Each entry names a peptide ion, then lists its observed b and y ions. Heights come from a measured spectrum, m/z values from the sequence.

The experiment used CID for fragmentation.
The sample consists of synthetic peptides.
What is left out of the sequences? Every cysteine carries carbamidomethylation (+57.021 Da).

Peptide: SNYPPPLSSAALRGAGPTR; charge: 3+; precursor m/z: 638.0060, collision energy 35
187.11 4 y3^2
202.08 48 b2
251.14 12 y5^2
276.17 19 y2
365.15 104 b3
373.22 17 y3
414.25 5 y8^2
430.24 10 y4
462.20 22 b4
485.28 26 y10^2
501.28 26 y5
528.80 25 y11^2
558.30 34 y6
559.25 42 b5
628.86 686 y13^2
656.30 31 b6
677.38 31 y14^2
677.86 31 b13^2
706.37 36 b14^2
714.40 25 y7
725.91 187 y15^2
769.39 71 b7
770.40 58 b16^2
774.44 999 y16^2
818.93 206 b17^2
827.48 123 y8
855.97 294 y17^2
856.42 294 b8
869.45 66 b18^2
912.99 17 y18^2
943.45 7 b9
969.56 4 y10
1014.49 14 b10
1056.59 6 y11
1085.53 1 b11
1143.62 4 y12
1353.76 2 y14
1411.73 1 b14
1482.77 2 b15

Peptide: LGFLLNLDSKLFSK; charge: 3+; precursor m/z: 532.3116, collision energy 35
171.11 36 b2
191.11 1 y3^2
234.14 13 y2
247.65 5 y4^2
311.70 5 y5^2
318.18 250 b3
355.22 195 y6^2
381.21 18 y3
412.73 18 y7^2
431.27 248 b4
469.27 62 y8^2
494.30 71 y4
526.29 369 y9^2
544.35 124 b5
551.32 14 b10^2
582.83 999 y10^2
622.39 23 y5
639.38 254 y11^2
658.39 26 b6
709.42 30 y6
712.91 769 y12^2
724.91 19 b13^2
741.42 719 y13^2
771.48 7 b7
824.45 41 y7
886.50 65 b8
937.54 13 y8
973.54 2 b9
1051.58 5 y9
1101.63 1 b10
1214.71 1 b11

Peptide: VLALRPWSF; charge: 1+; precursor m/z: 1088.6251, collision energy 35
397.28 66 b4
439.20 12 y3
536.25 437 y4
553.38 999 b5
650.43 38 b6
692.35 66 y5
805.44 89 y6
836.51 105 b7
876.47 80 y7
923.55 615 b8
989.56 22 y8

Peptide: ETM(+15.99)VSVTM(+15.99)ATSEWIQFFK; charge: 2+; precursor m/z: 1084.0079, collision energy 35
378.13 76 b3
441.25 223 y3
477.20 128 b4
564.23 66 b5
569.31 365 y4
593.30 58 y9^2
628.82 22 y10^2
663.30 54 b6
682.39 268 y5
702.34 88 y11^2
764.35 60 b7
802.39 211 y13^2
845.91 427 y14^2
868.47 607 y6
895.45 315 y15^2
911.38 192 b8
982.42 383 b9
997.51 323 y7
1019.49 999 y17^2
1170.50 108 b11
1185.59 653 y9
1256.63 326 y10
1299.54 95 b12
1403.67 487 y11
1485.62 68 b13
1504.71 771 y12
1598.71 200 b14
1603.78 253 y13
1690.81 269 y14
1726.77 197 b15
1789.88 39 y15
1873.83 62 b16

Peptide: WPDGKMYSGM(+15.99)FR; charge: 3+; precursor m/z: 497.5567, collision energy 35
175.12 33 y1
235.12 9 y3^2
284.14 50 b2
322.19 80 y2
358.17 24 b6^2
399.17 44 b3
454.19 116 y7^2
456.19 25 b4
469.22 350 y3
518.24 13 y8^2
526.24 6 y4
546.75 606 y9^2
584.28 46 b5
585.24 26 b10^2
604.27 476 y10^2
613.28 27 y5
652.79 999 y11^2
658.78 23 b11^2
715.32 34 b6
776.34 11 y6
878.39 34 b7
907.38 61 y7
965.42 5 b8
1022.44 11 b9
1092.50 1 y9

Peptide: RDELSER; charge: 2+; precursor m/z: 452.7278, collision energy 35
175.12 556 y1
272.14 188 b2
301.15 3 b5^2
304.16 35 y2
365.67 13 b6^2
374.68 259 y6^2
391.19 30 y3
401.18 132 b3
504.28 214 y4
514.26 123 b4
601.29 145 b5
633.32 214 y5
730.34 999 b6
748.35 197 y6

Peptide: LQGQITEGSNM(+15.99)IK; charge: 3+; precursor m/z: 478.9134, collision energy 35
147.11 78 y1
204.12 7 y3^2
242.15 122 b2
260.20 999 y2
261.14 145 y4^2
299.17 47 b3
333.17 35 y6^2
407.23 51 y3
427.23 54 b4
448.21 183 y8^2
504.76 25 y9^2
521.28 41 y4
540.31 52 b5
608.31 25 y5
641.36 12 b6
661.32 831 y12^2
665.33 35 y6
770.40 8 b7
794.37 22 y7
827.43 53 b8
895.42 11 y8
914.46 7 b9
1008.50 1 y9
1175.54 7 b11

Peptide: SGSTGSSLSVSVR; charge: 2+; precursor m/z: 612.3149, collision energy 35
175.12 22 y1
232.09 35 b3
274.19 80 y2
333.14 47 b4
361.22 711 y3
374.22 3 y7^2
390.16 57 b5
446.25 18 y9^2
460.29 385 y4
477.19 51 b6
496.77 203 y10^2
540.29 221 y11^2
547.32 999 y5
564.23 51 b7
568.80 19 y12^2
660.40 510 y6
677.31 128 b8
747.44 618 y7
764.34 82 b9
834.47 511 y8
863.41 100 b10
891.49 664 y9
950.44 45 b11
992.54 147 y10
1049.51 20 b12
1079.57 14 y11
1136.59 1 y12

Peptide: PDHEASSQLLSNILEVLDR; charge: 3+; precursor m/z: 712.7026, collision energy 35
213.09 11 b2
240.10 2 b4^2
290.15 184 y2
316.17 4 y5^2
350.15 9 b3
372.72 4 y6^2
403.23 131 y3
426.68 55 b8^2
429.26 5 y7^2
479.19 32 b4
483.22 113 b9^2
486.28 23 y8^2
502.30 178 y4
529.80 37 y9^2
539.76 213 b10^2
550.23 33 b5
583.28 55 b11^2
586.34 49 y10^2
631.34 444 y5
637.26 50 b6
696.84 999 b13^2
706.91 50 y12^2
744.43 791 y6
750.43 15 y13^2
753.38 185 b14^2
793.94 4 y14^2
817.90 199 b15^2
852.35 43 b8
857.51 130 y7
867.44 245 b16^2
923.98 257 b17^2
962.51 12 y17^2
965.43 97 b9
971.55 185 y8
981.49 110 b18^2
1020.02 6 y18^2
1058.58 216 y9
1078.52 64 b10
1165.55 12 b11
1171.67 57 y10
1279.59 15 b12
1284.75 9 y11
1392.68 3 b13
1505.76 5 b14

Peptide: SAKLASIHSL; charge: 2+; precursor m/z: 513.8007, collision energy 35
159.08 16 b2
219.13 129 y2
287.17 108 b3
314.18 3 y6^2
336.21 3 b7^2
356.19 318 y3
400.26 507 b4
404.74 954 b8^2
434.77 903 y8^2
448.25 999 b9^2
469.28 109 y4
470.28 94 y9^2
471.29 365 b5
556.31 443 y5
558.32 64 b6
627.35 728 y6
671.41 363 b7
740.43 707 y7
808.47 273 b8
868.53 69 y8
895.50 8 b9
939.56 1 y9